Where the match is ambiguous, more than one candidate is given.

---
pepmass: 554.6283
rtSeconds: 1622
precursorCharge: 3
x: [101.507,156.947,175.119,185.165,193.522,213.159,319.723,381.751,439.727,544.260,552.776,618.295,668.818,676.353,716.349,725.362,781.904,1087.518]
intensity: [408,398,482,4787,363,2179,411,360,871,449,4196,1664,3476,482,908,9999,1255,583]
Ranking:
1. VILTMPETMSVERR - 0.99
Modified residues: none; Formula: C70H124N20O22S2; Monoisotopic mass: 1660.8640 Da; Precursor error: -0.6 ppm; Share of listed intensity explained: 93%; Backbone bonds with an ion: 7 of 13; Measured neutral mass: 1660.863 Da; Order not fixed by the main ion series: P6-E7, T8-R13
Ion assignments: 175.119 (y1); 439.727 (y7++); 552.776 (y9++); 618.295 (y10++); 668.818 (y11++); 725.362 (y12++); 781.904 (y13++); 213.159 (b2); 1087.518 (y9-NH3); 544.260 (y9-NH3++); 716.349 (y12-H2O++); 185.165 (a2)

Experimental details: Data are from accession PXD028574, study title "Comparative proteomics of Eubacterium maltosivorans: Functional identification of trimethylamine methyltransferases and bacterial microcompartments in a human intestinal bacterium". Organism(s): Eubacterium maltosivorans. Recorded for this sample: material: cells; medium: basal medium with 2.5 g/L peptone and 2.5 g/L yeast extract; treatment: choline; dose: 20 mM; time: late exponential phase. Proteins were subjected to digestion with trypsin. Recorded with HCD fragmentation (instrument: Orbitrap Exploris 480).